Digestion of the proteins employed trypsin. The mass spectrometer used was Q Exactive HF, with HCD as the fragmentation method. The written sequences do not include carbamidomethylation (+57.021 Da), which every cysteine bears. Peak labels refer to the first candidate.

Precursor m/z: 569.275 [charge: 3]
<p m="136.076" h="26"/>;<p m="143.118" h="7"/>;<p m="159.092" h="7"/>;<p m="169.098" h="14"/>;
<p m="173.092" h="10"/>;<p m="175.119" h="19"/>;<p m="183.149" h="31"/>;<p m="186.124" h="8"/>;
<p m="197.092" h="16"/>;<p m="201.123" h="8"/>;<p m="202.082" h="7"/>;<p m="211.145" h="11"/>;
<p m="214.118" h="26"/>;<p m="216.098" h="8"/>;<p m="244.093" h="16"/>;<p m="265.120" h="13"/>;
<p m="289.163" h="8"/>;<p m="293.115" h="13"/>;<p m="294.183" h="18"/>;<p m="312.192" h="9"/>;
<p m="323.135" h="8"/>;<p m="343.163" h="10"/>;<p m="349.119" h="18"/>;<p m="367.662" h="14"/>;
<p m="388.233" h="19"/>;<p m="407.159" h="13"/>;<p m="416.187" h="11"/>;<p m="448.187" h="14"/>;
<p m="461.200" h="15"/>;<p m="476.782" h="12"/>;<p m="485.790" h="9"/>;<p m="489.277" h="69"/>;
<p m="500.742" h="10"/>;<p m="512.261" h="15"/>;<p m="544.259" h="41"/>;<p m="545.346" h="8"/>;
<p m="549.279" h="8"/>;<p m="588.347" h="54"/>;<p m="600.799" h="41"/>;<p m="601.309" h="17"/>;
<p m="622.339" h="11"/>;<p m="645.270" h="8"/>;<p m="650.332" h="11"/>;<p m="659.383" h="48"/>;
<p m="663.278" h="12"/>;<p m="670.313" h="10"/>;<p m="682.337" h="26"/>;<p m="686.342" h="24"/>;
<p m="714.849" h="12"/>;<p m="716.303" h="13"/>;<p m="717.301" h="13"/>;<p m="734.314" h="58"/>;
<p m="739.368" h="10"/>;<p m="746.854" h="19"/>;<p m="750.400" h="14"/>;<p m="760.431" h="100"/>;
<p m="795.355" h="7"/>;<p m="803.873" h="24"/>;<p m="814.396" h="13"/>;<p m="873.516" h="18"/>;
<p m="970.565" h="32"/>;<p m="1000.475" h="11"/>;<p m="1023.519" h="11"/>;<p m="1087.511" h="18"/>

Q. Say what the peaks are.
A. immonium Y 136.076, immonium W 159.092, y1 175.119, a2 186.124, b2-NH3 197.092, b2 214.118, b3 343.163, internal NEY 407.159, y7^2+ 500.742, y8-CH4SO^2+ 512.261, y8^2+ 544.259, y4 549.279, y9^2+ 600.799, y5-CH4SO 622.339, y10-CH4SO^2+ 650.332, y10^2+ 682.337, y5 686.342, y11-CH4SO^2+ 714.849, y11^2+ 746.854, y6-CH4SO 750.400, y12-NH3^2+ 795.355, y12^2+ 803.873, y6 814.396, y7 1000.475, y8 1087.511

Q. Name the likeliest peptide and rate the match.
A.
1) VNEYLSWQHM(ox)NLR: firm